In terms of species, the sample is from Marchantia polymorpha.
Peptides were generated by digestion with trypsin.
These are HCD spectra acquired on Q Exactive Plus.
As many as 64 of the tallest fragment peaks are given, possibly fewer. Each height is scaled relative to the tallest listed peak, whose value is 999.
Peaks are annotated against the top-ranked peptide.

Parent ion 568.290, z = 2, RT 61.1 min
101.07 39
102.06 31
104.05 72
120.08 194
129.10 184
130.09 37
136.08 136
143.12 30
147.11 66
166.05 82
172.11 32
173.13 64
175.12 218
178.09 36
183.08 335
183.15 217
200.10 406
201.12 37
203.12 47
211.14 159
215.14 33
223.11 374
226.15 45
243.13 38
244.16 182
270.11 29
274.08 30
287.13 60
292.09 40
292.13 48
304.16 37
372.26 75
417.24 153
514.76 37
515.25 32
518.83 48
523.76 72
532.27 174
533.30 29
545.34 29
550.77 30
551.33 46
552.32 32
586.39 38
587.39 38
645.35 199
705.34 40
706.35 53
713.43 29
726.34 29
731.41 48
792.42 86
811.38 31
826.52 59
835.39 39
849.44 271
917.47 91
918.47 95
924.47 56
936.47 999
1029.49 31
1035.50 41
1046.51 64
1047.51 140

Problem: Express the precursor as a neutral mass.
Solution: 1134.565 Da. Working: subtract the proton mass 1.00728 from the m/z, then multiply by 2.

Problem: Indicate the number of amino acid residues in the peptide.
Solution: The peptide is 10 residues long.

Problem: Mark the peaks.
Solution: 175.12 is y1 +R; 304.16 is y2 +E; 417.24 is y3 +I; 532.27 is y4 +D; 645.35 is y5 +I; 792.42 is y6 +F; 849.44 is y7 +G; 936.47 is y8 +S; 200.10 is b2 +AQ; 287.13 is b3 +S; 918.47 is y8-H2O; 1047.51 is y9-NH3; 523.76 is y9-H2O 2+; 183.08 is b2-NH3; 270.11 is b3-NH3; 172.11 is a2; 215.14 is IE-CO internal; 243.13 is IE internal; 292.13 is SGF internal; 101.07 is imm(Q); 102.06 is imm(E); 120.08 is imm(F)

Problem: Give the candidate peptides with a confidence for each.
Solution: AQSGFIDIER
P(correct): 0.99
Close rivals: nothing close

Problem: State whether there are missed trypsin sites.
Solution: None present.

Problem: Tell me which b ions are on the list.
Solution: b2 and b3.

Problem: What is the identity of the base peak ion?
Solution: The peak at m/z 936.47 is y8: the last 8 residues (SGFIDIER), charge 1+.